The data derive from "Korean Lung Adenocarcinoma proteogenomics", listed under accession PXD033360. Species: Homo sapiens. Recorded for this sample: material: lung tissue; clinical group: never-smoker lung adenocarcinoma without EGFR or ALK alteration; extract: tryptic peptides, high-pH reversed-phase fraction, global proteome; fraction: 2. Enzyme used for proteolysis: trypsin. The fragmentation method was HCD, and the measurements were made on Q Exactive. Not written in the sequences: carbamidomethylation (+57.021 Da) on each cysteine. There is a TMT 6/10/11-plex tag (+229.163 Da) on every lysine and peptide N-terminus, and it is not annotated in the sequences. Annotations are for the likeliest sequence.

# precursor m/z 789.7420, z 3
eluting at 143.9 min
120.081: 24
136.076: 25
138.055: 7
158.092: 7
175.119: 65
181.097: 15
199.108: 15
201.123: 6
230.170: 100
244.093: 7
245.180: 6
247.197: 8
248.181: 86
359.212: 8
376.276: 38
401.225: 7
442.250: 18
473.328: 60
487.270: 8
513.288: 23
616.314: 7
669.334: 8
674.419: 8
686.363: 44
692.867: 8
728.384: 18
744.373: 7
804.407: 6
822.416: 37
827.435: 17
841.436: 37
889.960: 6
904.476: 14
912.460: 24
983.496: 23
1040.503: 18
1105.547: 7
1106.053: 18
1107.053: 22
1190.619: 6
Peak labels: y1 +R (175.119); y5 (686.363); y7 +PE (912.460); y8 +A (983.496); b1 +E (359.212); b2 +Q (487.270); b3 +E (616.314); b4 +Q (744.373); b9(2+) (692.867); b10(2+) +A (728.384); b12(2+) +PE (841.436); b13(2+) +P (889.960); y1-NH3 (158.092); y5-NH3 (669.334); tag ion (230.170)
Possible sequences: {"EQEQLERELAPEPWVER": "99%"}
Modified residues: only the fixed ones; Monoisotopic mass: 2366.2069 Da; Precursor mass error: -1.2 ppm; Bonds covered: 9 of 16; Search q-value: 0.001; Source protein: Protein HGH1 homolog (HGH1, Q9BTY7); Residues: 370-386; Neutral mass: 2366.204 Da